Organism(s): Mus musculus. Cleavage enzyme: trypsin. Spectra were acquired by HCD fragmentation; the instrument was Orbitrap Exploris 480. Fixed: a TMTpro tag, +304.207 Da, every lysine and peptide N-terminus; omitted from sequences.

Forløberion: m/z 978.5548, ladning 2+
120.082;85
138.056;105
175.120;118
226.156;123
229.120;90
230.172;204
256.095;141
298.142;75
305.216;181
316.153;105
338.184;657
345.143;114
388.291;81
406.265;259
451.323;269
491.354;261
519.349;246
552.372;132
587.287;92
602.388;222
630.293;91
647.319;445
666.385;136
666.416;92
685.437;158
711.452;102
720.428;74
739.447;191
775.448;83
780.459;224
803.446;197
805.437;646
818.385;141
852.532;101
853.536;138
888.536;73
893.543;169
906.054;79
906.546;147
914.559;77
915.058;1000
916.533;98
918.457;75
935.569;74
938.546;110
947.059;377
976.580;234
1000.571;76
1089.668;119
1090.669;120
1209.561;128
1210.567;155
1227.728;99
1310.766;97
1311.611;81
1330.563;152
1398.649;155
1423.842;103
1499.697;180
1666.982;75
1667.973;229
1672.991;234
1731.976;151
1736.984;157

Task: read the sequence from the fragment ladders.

Taking the precursor at m/z 978.5548 with its charge of 2+, we get a neutral mass of 1955.095 Da.

y series, read from the C-terminus, beginning at water plus a proton (19.018):
y1 451.323: +432.305 = K(+304.21)
y2 552.372: +101.049 = T
y3 666.416: +114.044 = N
y4 780.459: +114.043 = N
y5 893.543: +113.084 = L/I
What remains between the final y ion and the whole peptide (MH+)? 1062.56 = an unread stretch

Starting from a proton (1.007), the b series reads from the N-terminus:
b1 406.265: +405.258 = T with the terminal +304.21
b2 519.349: +113.084 = L/I
b3 666.385: +147.036 = M(+15.99)
b4 803.446: +137.061 = H
b5 916.533: +113.087 = L/I

From b 916.533, y 893.543 and the neutral mass: 147.03 = M(+15.99)

The peptide that matches is TIM(+15.99)HLM(+15.99)INNTK, with a calculated mass of 1955.083 Da. The ladders do not distinguish L from I.

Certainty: very high, 99%
Ion assignments: 451.323 (y1 +K) | 552.372 (y2 +T) | 666.416 (y3 +N) | 780.459 (y4 +N) | 893.543 (y5 +I) | 406.265 (b1 +T) | 519.349 (b2 +I) | 666.385 (b3 +M(+15.99)) | 803.446 (b4 +H) | 916.533 (b5 +L) | 976.580 (y6-CH4SO) | 1089.668 (y7-CH4SO) | 602.388 (b3-CH4SO) | 739.447 (b4-CH4SO) | 852.532 (b5-CH4SO) | 491.354 (a2) | 775.448 (a4) | 888.536 (a5) | 305.216 (tag ion) | 1090.669 (y7-CH4SO 13C)